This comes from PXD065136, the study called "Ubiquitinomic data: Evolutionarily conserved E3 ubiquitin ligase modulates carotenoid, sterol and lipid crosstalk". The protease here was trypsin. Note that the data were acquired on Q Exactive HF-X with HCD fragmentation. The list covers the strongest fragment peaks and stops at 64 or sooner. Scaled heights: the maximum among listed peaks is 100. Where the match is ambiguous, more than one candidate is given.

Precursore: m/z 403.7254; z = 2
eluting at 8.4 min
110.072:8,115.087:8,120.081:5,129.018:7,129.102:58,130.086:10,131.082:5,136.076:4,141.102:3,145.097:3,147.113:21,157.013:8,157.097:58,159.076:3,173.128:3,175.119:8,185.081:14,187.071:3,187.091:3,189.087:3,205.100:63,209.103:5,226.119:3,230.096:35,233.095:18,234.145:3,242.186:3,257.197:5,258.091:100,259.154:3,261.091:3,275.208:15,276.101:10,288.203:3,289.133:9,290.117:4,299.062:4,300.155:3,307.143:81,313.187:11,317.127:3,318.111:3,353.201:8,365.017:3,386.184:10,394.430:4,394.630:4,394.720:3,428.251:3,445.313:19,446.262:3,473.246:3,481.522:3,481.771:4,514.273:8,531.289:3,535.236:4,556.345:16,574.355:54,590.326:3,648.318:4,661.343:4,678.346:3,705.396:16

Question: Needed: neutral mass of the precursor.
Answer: (m/z − 1.00728) × 2 = 805.436 Da.

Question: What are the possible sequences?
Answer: TMEGIKK, 99%

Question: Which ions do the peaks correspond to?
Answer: 129.10 is y1-H2O; 130.09 is y1-NH3; 147.11 is y1; 205.10 is a2; 233.10 is b2; 257.20 is y2-H2O; 275.21 is y2; 300.16 is int(EGI); 318.11 is int(MEG); 353.20 is y6^2; 394.72 is precursor-H2O^2; 428.25 is int(EGIK); 445.31 is y4; 556.35 is y5-H2O; 574.36 is y5; 705.40 is y6

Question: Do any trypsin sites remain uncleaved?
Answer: Missed cleavages: 1; C-terminal to K6.

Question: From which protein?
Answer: D-lactate dehydrogenase (cytochrome) (A0A0F7SK17), residues 545 to 551.

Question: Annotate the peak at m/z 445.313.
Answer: m/z 445.313 is due to y4, that is, the last 4 residues (GIKK), charge 1+.